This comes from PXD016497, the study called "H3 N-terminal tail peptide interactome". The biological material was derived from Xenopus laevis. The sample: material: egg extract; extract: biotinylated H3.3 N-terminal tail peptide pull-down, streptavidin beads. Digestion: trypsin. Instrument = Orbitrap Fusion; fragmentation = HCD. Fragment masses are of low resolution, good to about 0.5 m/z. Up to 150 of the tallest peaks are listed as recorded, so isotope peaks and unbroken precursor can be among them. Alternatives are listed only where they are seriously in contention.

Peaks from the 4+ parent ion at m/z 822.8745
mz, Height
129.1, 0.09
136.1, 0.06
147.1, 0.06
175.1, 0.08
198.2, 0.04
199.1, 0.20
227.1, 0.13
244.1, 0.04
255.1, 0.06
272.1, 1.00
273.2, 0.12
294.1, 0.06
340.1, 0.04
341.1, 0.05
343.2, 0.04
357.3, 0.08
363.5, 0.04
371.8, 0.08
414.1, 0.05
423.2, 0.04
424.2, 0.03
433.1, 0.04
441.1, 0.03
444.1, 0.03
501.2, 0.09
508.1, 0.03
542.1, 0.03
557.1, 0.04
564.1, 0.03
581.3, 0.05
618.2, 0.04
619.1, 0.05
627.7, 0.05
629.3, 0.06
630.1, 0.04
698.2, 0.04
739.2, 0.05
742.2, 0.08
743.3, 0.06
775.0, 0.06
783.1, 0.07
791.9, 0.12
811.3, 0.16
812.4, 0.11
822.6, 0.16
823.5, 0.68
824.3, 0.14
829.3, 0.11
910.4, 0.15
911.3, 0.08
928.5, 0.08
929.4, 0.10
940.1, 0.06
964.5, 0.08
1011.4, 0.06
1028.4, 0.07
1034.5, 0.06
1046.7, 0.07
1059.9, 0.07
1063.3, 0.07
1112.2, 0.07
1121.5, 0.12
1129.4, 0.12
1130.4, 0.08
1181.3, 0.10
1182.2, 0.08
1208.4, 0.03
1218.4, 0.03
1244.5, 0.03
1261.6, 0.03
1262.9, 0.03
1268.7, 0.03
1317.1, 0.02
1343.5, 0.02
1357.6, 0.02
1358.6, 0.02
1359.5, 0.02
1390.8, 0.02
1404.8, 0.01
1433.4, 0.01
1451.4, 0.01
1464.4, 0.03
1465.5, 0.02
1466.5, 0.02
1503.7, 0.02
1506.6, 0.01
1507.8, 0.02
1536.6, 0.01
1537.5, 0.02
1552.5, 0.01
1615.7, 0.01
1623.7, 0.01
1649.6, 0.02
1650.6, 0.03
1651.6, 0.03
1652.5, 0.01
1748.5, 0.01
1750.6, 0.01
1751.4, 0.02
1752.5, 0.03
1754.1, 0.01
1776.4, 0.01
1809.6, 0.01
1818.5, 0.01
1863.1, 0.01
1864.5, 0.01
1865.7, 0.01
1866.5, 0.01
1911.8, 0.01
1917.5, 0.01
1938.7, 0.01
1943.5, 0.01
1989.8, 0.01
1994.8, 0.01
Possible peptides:
1) AYHEQLSVPEITNACFEYSNQM(+15.99)VKCDPR - 90%
Elemental formula: C141H214N38O47S3
Calculated monoisotopic mass: 3287.4686 Da
Error: +0.1 ppm
Backbone bonds with an ion: 9 of 27
Measured neutral mass: 3287.469 Da
Stretches of unproven order: A1-E4, P9-I11, T12-V23, K24-D26
Peak annotations: y1 +R (175.1), y2 +P (272.1), y5 +KCD (618.2), y17(2+) (1011.4), y20(2+) +PEI (1181.3), b4 (501.2), b5 +Q (629.3), b6 +L (742.2), b6(2+) (371.8), b7 +S (829.3), b8 +V (928.5), y2-17 (255.1), b7-18 (811.3), b8-18 (910.4), Imm-Y (136.1), b7-18+i (812.4), b8-18+i (911.3)